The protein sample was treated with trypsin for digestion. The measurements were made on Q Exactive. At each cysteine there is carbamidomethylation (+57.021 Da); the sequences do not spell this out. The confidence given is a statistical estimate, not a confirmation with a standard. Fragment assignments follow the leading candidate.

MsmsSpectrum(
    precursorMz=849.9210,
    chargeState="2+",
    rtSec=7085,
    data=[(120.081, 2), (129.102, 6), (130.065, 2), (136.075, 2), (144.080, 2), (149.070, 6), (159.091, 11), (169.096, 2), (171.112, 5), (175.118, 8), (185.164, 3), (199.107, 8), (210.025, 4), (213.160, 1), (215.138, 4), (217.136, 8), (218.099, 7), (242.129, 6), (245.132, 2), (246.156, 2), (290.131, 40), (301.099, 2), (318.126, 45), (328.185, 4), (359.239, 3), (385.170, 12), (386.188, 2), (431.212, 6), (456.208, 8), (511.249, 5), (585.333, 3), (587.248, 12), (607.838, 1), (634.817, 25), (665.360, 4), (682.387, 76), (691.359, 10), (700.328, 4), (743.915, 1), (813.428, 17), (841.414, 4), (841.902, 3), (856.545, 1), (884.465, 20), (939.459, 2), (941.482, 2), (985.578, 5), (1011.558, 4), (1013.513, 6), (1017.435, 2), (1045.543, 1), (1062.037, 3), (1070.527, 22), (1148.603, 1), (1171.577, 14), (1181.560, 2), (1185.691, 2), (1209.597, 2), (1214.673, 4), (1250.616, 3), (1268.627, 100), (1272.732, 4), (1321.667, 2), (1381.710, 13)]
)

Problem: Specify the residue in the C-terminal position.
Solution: The residue is arginine (R).

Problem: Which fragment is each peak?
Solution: 1268.627 [y12], 682.387 [y6], 318.126 [b2], 290.131 [a2], 634.817 [y12^2], 1070.527 [y10], 884.465 [y8], 813.428 [y7], 1171.577 [y11], 1381.710 [y13], 587.248 [internal-PTGEAM], 385.170 [internal-PTGE], 159.091 [imm W], 691.359 [y13^2], 456.208 [internal-PTGEA], 199.107 [internal-PT], 217.136 [internal-ML-CO], 175.118 [y1], 431.212 [b3], 1013.513 [y9], 171.112 [internal-PT-CO], 665.360 [y6-NH3], 585.333 [y5], 359.239 [y3], 1250.616 [y12-H2O], 245.132 [internal-ML], 246.156 [y2]

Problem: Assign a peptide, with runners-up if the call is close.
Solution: WMLPTGEAMPPELAR
Confidence: very high, 99%
Lower-ranked matches: none found